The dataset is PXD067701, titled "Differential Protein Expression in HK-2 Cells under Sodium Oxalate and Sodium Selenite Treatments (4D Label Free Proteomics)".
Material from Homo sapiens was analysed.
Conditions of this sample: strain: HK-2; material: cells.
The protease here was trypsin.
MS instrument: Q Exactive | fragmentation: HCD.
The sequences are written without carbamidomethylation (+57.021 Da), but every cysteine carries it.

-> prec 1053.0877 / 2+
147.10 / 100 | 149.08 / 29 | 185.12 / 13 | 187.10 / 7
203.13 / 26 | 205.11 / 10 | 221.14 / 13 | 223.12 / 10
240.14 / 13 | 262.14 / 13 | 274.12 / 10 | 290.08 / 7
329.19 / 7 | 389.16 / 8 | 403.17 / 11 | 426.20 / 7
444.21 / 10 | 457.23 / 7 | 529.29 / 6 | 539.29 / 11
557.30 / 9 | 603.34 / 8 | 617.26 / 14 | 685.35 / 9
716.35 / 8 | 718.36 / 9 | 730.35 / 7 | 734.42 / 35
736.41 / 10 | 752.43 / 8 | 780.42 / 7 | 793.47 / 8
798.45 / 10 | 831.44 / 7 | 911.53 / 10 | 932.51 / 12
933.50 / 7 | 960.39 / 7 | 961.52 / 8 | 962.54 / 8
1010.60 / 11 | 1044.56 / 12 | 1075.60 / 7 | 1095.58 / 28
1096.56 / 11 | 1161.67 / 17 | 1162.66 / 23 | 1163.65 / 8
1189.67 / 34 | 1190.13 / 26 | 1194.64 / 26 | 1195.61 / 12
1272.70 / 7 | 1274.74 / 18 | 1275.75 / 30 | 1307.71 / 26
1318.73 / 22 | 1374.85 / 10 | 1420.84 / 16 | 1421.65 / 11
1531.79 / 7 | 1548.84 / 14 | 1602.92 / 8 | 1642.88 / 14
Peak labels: b2-H2O 240.14, y2 262.14, b3 329.19, b4-H2O 426.20, b4 444.21, b5-H2O 539.29, b5 557.30, y5 603.34, b6 685.35, y6 718.36, b7-H2O 780.42, b7 798.45, y7 831.44, b8 911.53, y8 932.51, b9 1010.60, parent-NH3^2 1044.56, y9 1095.58, y10 1194.64, y11 1307.71, y13 1548.84
Match: EKADIQLLVYTIDDLIDK
How sure: secure, 99%
Molecular formula: C95H157N21O32 | Theoretical neutral mass: 2104.1304 Da | Precursor mass error: +14.5 ppm | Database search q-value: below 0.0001 | Protein: Palmitoyl-protein thioesterase ABHD10, mitochondrial (ABHD10, Q9NUJ1) | Precursor neutral mass: 2104.161 Da
Probable co-eluting peptide: ICEVDLVISLNIPFETLK (2+), giving b2 274.12, b3 403.17, b5 617.26, b6 730.35, y6 734.42, y10 1161.67, y11 1274.74